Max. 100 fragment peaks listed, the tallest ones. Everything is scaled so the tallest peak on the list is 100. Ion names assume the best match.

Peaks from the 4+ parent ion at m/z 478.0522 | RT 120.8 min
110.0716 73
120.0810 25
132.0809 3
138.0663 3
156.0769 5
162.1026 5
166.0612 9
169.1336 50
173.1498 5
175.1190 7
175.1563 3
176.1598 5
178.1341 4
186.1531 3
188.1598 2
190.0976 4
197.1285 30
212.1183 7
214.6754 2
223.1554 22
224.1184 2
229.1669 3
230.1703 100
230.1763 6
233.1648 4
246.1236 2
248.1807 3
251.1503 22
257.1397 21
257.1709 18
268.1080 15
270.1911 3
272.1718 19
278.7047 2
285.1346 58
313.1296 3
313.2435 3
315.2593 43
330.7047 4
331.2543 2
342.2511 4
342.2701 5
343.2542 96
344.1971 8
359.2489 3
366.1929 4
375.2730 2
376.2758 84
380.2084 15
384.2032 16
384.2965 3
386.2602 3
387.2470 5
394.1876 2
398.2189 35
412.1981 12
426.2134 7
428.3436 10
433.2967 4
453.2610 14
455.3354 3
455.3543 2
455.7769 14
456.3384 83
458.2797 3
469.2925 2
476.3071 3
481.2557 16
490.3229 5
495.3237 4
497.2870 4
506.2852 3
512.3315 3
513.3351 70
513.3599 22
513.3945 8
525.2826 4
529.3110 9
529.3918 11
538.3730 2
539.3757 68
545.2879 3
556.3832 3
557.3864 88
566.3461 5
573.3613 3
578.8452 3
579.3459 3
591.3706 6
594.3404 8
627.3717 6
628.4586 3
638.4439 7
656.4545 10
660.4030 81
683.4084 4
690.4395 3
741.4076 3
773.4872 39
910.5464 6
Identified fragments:
y1	376.2758
y2	513.3351
y2++	257.1709
y3	660.4030
y3++	330.7047
y4	773.4872
y4++	387.2470
y5	910.5464
y5++	455.7769
y6++	529.3110
y7++	578.8452
y8++	627.3717
b1	343.2542
b2	456.3384
b3	557.3864
b4	656.4545
y1-NH3	359.2489
y2-H2O	495.3237
b3-H2O	539.3757
b4-H2O	638.4439
a1	315.2593
a2	428.3436
a3	529.3918
a4	628.4586
internal-VP-CO	169.1336
internal-VP	197.1285
internal-HL-CO	223.1554
internal-HL	251.1503
internal-FH-CO	257.1397
internal-FH	285.1346
internal-PVF	344.1971
internal-VFH	384.2032
internal-FHL	398.2189
internal-PVFH	481.2557
internal-VFHL	497.2870
internal-FHLF	545.2879
internal-PVFHL	594.3404
internal-PVFHLF	741.4076
immonium H	110.0716
immonium F	120.0810
tag ion	230.1703
y7++ M+1	579.3459
Peptide candidates:
1) (+229.16)-IITVPVFHLFHK(+229.16) | very high, 99%
Mass error: +2.2 ppm | Share of listed intensity explained: 81% | Bond coverage: 11 of 11 | Protein: Dual E2 ubiquitin-conjugating enzyme/E3 ubiquitin-protein ligase BIRC6 (BIRC6, Q9NR09) | Position in protein: 3959-3970 | Organism: Homo sapiens | Residues whose order the peaks leave open: none

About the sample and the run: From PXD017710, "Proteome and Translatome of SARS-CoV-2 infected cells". Organism of origin: Homo sapiens. Sample conditions: run type: fraction series; material: cells; fraction: 8. Cleaved with trypsin. Instrument: Q Exactive HF (fragmentation by HCD).